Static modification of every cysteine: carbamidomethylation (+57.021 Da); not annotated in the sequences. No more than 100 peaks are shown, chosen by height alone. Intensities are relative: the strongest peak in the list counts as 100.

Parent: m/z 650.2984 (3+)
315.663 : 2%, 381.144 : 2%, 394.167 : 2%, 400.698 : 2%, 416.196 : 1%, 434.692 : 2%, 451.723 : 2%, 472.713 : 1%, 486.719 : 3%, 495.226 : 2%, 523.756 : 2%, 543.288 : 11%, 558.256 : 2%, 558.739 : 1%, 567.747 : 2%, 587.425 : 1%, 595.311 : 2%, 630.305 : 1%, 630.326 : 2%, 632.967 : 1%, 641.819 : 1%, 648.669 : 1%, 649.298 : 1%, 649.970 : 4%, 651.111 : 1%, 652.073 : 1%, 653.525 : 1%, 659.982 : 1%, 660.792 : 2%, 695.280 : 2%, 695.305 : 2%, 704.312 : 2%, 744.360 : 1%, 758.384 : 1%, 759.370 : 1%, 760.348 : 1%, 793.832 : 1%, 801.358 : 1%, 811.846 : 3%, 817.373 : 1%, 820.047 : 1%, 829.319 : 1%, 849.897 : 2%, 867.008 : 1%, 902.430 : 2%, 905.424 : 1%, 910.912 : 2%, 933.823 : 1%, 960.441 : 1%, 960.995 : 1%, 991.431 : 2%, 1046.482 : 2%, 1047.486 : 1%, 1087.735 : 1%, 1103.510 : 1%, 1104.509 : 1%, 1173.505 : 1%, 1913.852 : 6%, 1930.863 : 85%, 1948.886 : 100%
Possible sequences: {"QSLGHGQ[+0.9840]HGSGSGQSPSPSR": "20%", "QSLGHGQHGSGSGQ[+0.9840]SPSPSR": "15%", "Q[+0.9840]SLGHGQHGSGSGQSPSPSR": "5%", "none of these": "60%"}
Too few site-determining ions to place the modification firmly.
Observed mass: 1947.873 Da
Assigned peaks for the first candidate:
1948.886 p
543.288 y5
486.719 b10-H2O++
523.756 y11++
315.663 y6++
695.280 b15-NH3++
567.747 b12++
902.430 y9
451.723 y9++
630.326 y6
910.912 y19++
1046.482 y11
1173.505 b13-H2O
558.739 b12-H2O++
1103.510 y12
1047.486 y11 iso1
1104.509 y12 iso1
758.384 y7

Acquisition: The sample originates from Flavobacterium johnsoniae. Digested with trypsin. Instrument of acquisition: timsTOF Pro.